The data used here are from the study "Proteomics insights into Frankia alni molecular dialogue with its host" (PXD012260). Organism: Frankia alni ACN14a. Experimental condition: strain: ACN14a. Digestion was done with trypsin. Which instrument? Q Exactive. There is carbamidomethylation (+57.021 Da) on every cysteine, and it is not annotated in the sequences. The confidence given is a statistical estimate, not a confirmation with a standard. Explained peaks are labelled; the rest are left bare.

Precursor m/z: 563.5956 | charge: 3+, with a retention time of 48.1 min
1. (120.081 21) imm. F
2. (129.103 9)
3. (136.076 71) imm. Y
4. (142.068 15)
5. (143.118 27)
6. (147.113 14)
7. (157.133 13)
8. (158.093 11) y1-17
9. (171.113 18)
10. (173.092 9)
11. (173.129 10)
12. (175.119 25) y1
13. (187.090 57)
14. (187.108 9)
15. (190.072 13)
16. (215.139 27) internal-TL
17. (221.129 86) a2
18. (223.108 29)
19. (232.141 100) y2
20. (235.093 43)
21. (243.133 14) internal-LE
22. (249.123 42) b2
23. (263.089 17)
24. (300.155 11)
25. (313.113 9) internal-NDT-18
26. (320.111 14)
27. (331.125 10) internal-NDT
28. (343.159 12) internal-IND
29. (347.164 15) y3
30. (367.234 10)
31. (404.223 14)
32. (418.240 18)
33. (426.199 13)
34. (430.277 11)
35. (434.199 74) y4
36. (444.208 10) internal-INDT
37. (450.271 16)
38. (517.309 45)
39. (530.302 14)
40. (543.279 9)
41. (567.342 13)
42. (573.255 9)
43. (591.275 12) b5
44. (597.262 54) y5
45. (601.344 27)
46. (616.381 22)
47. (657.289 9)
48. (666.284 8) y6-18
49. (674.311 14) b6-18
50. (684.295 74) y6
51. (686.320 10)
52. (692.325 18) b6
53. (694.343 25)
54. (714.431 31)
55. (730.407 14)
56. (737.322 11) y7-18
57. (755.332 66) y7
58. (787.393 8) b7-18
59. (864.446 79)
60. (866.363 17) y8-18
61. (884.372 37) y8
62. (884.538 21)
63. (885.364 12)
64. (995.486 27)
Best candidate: TFINDTLEASYSDGR
Probability: 99%
Modified residues: none
Error: -2.3 ppm
Explained intensity: 53%
Bonds covered: 11 of 14
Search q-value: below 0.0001
Measured neutral mass: 1687.765 Da
Order not fixed by the main ion series: T1-F2, I3-D5